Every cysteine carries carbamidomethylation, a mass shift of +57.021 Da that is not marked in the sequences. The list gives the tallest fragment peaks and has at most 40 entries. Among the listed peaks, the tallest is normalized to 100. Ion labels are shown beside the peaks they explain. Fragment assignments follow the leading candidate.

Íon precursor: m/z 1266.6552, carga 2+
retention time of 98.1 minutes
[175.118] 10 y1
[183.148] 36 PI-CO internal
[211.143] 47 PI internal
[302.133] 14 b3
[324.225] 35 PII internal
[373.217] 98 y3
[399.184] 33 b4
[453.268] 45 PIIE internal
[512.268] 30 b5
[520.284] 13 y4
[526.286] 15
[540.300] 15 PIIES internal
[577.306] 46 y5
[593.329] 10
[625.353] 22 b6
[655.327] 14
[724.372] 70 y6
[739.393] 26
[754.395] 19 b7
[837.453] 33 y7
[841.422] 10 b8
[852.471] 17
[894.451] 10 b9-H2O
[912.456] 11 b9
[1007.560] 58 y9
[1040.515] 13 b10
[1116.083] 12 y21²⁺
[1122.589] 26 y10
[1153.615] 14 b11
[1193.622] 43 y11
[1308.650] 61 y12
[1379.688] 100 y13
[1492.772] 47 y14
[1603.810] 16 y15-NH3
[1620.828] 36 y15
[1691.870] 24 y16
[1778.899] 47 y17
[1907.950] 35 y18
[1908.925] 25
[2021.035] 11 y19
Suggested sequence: SDVPIIESAQLADADGLIFGFPTR (prob. 99%)
Chemical formula: C114H178N28O37
Precursor mass error: +2.0 ppm
Matched intensity: 91%
Backbone bonds with an ion: 19 of 23
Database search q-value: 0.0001

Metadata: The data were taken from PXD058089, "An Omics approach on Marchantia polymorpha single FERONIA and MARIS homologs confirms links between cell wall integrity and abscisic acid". Taxon: Marchantia polymorpha. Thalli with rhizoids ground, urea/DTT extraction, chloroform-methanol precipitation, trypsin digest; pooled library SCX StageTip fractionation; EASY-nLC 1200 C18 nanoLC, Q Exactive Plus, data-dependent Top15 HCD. Recorded for this sample: run type: fraction series; material: thallus with rhizoids; pooled conditions: Tak-1, Tak-2, Mpfer-1, Mpmri-1; extract: strong cation exchange fractionation; fraction: SCX fraction 7. The proteins were cleaved with trypsin. Which instrument and fragmentation? Q Exactive Plus and HCD.